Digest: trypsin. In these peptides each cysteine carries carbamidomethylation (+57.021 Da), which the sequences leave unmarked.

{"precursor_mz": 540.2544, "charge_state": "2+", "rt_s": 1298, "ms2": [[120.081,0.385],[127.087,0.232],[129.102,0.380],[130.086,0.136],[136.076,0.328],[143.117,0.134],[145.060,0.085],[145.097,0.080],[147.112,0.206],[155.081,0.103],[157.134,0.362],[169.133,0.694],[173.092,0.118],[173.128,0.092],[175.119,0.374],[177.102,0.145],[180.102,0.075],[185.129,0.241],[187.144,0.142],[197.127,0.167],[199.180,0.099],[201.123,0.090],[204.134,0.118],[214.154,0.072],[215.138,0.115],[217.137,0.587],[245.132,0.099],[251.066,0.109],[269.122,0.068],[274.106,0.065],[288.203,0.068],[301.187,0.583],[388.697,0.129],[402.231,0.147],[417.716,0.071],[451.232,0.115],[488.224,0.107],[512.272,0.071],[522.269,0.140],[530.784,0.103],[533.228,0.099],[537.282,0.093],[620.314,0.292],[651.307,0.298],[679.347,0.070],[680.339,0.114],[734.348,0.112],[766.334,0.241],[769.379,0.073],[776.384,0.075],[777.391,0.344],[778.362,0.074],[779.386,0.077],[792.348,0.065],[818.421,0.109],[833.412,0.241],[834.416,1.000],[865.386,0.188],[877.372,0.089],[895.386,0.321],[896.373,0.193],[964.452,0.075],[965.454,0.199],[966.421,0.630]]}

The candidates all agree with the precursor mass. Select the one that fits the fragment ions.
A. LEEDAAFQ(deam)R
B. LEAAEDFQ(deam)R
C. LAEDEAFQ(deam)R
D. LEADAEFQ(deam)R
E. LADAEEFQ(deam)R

Answer: C, LAEDEAFQ(deam)R. Matched b and y fragment ions: 4 for A, 4 for B, 8 for C, 5 for D and 5 for E.

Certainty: 98%
What each peak is:
* 966.421 = y(8)+
* 120.081 = imm(F)
* 175.119 = y(1)+
* 157.134 = a(2)+
* 895.386 = y(7)+
* 651.307 = y(5)+
* 766.334 = y(6)+
* 185.129 = b(2)+
* 522.269 = y(4)+
* 451.232 = y(3)+
* 877.372 = y(7)-H2O+